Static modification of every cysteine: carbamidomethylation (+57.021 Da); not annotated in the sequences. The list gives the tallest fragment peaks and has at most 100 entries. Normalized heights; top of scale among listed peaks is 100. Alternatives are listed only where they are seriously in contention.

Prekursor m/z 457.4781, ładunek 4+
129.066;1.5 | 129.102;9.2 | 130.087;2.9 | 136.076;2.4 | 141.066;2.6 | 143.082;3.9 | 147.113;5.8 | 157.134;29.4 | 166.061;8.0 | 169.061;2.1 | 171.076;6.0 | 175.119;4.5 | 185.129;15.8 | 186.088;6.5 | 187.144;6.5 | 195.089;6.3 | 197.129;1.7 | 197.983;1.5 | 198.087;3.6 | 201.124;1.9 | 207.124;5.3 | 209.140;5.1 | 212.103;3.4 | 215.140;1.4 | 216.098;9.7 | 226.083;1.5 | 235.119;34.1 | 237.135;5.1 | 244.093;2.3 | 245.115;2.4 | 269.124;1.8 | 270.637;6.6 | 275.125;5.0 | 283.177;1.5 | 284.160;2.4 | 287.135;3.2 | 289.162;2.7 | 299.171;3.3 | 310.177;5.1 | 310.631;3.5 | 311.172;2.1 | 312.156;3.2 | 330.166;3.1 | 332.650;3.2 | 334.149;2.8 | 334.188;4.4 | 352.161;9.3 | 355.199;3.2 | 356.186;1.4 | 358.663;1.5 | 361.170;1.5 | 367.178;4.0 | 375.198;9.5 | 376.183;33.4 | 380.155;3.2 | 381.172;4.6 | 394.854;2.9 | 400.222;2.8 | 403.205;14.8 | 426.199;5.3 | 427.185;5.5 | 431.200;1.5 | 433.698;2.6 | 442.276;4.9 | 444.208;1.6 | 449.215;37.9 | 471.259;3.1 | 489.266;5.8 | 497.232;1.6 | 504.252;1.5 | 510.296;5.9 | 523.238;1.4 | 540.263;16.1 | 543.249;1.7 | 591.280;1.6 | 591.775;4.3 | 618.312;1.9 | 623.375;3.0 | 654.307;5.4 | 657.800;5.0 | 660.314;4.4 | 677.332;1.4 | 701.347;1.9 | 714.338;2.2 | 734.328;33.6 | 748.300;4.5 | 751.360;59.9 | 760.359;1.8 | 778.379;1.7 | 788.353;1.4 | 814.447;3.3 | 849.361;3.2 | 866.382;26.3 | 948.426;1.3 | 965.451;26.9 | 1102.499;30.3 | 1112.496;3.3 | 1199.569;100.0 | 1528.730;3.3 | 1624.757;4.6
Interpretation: LANTLDPHVDPNHNNR - 99%
Mods: none
Molecular formula: C76H119N27O26
Error: +0.7 ppm
Matched intensity: 74%
Cleavages seen: 13 of 15
Measured neutral mass: 1825.883 Da
Fragment assignments: a2+ at 157.134, y1+ at 175.119, b2+ at 185.129, int AN at 186.088, int TL-CO at 187.144, int TL-H2O at 197.129, int NT-H2O at 198.087, int PH-CO at 207.124, int HV-CO at 209.140, int PN at 212.103, int TL at 215.140, int NT at 216.098, int PH at 235.119, int HV at 237.135, int ANT-H2O at 269.124, y4++ at 270.637, int ANT at 287.135, y2+ at 289.162, b3+ at 299.171, int VDP at 312.156, int TLD at 330.166, int PHV at 334.188, int HVD at 352.161, y6++ at 376.183, b4+ at 400.222, y3+ at 403.205, int VDPN at 426.199, y7++ at 433.698, int NTLD at 444.208, int DPHV at 449.215, y4-NH3+ at 523.238, y4+ at 540.263, y9-NH3++ at 543.249, y10-H2O++ at 591.280, y10-NH3++ at 591.775, y5+ at 654.307, y11++ at 657.800, int PHVDPN at 660.314, y12++ at 714.338, y6-NH3+ at 734.328, y6+ at 751.360, y7-NH3+ at 849.361, y7+ at 866.382, y8-NH3+ at 948.426, y8+ at 965.451, y10+ at 1199.569, y13+ at 1528.730, y14-H2O+ at 1624.757

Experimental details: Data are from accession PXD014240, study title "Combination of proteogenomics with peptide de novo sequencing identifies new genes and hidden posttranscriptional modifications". Source organism: Sordaria macrospora. The sample: strain: R19027 (wild type); genotype: wild type; genome: PRJNA391581; material: mycelium; time: 7 days; medium: BMM liquid medium; method: trypsin digestion, pH 8. Protein digestion was performed with trypsin.